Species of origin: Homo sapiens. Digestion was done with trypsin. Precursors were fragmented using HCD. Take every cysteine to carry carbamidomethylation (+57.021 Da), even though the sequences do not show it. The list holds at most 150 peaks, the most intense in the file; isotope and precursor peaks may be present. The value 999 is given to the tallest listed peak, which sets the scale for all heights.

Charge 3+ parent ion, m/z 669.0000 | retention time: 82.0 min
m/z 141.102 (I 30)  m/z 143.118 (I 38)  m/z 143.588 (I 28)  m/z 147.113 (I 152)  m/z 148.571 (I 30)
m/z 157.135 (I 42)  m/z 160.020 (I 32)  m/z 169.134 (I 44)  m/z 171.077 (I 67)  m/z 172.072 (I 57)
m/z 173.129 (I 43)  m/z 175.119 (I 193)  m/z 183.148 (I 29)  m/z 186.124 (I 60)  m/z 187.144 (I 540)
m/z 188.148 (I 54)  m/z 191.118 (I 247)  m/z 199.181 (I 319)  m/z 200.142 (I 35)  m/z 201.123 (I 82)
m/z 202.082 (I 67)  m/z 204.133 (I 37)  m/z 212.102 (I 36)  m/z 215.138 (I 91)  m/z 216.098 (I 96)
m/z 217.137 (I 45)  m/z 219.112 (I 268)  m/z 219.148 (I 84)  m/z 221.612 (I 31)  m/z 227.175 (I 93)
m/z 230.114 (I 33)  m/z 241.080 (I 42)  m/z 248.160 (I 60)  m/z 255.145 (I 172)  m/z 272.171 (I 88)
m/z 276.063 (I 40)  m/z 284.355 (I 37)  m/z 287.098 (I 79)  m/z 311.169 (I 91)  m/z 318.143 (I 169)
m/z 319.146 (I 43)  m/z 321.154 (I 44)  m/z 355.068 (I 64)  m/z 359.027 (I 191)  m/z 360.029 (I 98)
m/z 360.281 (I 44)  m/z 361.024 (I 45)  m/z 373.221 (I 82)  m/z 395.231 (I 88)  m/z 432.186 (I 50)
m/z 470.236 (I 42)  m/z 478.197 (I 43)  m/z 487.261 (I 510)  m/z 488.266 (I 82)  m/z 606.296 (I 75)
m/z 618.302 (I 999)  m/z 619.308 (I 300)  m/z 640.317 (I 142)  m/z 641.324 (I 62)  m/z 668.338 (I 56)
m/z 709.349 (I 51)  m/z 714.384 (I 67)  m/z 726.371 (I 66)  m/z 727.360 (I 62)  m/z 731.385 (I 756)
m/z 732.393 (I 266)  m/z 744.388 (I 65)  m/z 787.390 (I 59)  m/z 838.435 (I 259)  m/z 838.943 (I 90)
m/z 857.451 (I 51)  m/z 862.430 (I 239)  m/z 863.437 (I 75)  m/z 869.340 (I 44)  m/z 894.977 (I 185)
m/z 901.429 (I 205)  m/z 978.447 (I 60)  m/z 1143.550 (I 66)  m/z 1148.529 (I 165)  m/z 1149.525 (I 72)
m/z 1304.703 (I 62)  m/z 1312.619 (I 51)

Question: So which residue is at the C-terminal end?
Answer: R, arginine.

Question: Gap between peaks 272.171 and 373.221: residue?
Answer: Gap of 101.050 observed, consistent with residue mass 101.048 for threonine (T).

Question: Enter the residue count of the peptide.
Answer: 18 residues long.

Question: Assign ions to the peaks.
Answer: 175.119 [y1]; 272.171 [y2]; 373.221 [y3]; 487.261 [y4]; 618.302 [y5]; 731.385 [y6]; 862.430 [y7]; 227.175 [b2]; 744.388 [b7]; 255.145 [y2-NH3]; 470.236 [y4-NH3]; 726.371 [b7-H2O]; 727.360 [b7-NH3]; 199.181 [a2]; 172.072 [internal GN]; 173.129 [internal LS-CO]; 187.144 [internal TL-CO]; 201.123 [internal LS]; 202.082 [internal SN]; 212.102 [internal QT-H2O]; 215.138 [internal TL]; 216.098 [internal SQ]; 230.114 [internal QT]; 287.098 [internal GND]; 188.148 [internal TL-CO isotope]; 488.266 [y4 isotope]; 619.308 [y5 isotope]; 732.393 [y6 isotope]; 863.437 [y7 isotope]

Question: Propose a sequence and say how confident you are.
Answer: LLSNSQTLGNDMLMNTPR
P(correct): 99%

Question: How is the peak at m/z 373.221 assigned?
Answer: m/z 373.221 is labelled y3, which refers to the last 3 residues (TPR), charge 1+.

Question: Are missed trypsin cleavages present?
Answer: No, none.